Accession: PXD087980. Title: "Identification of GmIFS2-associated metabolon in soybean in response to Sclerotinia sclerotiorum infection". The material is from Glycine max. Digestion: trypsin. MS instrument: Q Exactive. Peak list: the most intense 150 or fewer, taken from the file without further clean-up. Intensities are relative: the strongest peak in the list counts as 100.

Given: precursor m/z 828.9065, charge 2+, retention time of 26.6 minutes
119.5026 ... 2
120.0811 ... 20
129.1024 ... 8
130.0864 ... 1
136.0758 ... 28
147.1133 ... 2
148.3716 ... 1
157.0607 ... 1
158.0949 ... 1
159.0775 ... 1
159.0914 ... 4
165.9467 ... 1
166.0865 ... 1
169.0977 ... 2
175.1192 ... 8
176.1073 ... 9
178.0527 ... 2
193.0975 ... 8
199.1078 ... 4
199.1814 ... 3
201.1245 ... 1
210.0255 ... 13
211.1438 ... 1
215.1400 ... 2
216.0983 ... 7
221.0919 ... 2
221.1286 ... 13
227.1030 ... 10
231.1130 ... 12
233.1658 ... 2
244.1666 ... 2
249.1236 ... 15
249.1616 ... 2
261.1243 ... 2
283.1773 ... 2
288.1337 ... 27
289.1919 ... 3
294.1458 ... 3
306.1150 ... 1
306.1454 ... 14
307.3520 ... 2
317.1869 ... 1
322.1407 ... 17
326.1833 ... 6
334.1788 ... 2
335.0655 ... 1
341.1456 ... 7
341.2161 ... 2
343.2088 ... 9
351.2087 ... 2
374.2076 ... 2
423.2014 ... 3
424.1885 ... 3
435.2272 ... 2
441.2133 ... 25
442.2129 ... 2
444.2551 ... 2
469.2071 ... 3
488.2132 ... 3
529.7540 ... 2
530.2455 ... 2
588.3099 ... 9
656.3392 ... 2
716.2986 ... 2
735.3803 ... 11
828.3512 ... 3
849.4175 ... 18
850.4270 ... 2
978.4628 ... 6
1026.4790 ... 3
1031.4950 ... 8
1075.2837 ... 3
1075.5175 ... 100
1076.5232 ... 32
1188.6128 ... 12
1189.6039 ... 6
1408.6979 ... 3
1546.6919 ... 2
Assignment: FTGYLPENFGSTPAR
Conf.: very strong
Mods: none; Formula: C76H109N19O23; Monoisotopic mass: 1655.7944 Da; Error: +2.5 ppm; Backbone bonds with an ion: 11 of 14; Species: Glycine max
Peaks accounted for: 120.0811 is imm. F | 136.0758 is imm. Y | 158.0949 is y1-NH3 | 159.0775 is internal-TG | 169.0977 is internal-PA | 175.1192 is y1 | 193.0975 is internal-GY-CO | 199.1078 is internal-TP | 211.1438 is internal-LP | 221.0919 is internal-GY | 221.1286 is a2 | 227.1030 is internal-PE | 231.1130 is b2-H2O | 249.1236 is b2 | 288.1337 is b3-H2O | 306.1454 is b3 | 322.1407 is internal-TGY | 326.1833 is y3-NH3 | 334.1788 is internal-GYL | 341.1456 is internal-PEN | 343.2088 is y3 | 374.2076 is internal-YLP | 435.2272 is internal-TGYL | 441.2133 is a4 | 442.2129 is a4 isotope | 444.2551 is y4 | 469.2071 is b4 | 488.2132 is internal-PENF | 529.7540 is y10-NH3++ | 588.3099 is y6 | 735.3803 is y7 | 849.4175 is y8 | 850.4270 is y8 isotope | 978.4628 is y9 | 1075.5175 is y10 | 1076.5232 is y10 isotope | 1188.6128 is y11 | 1408.6979 is y13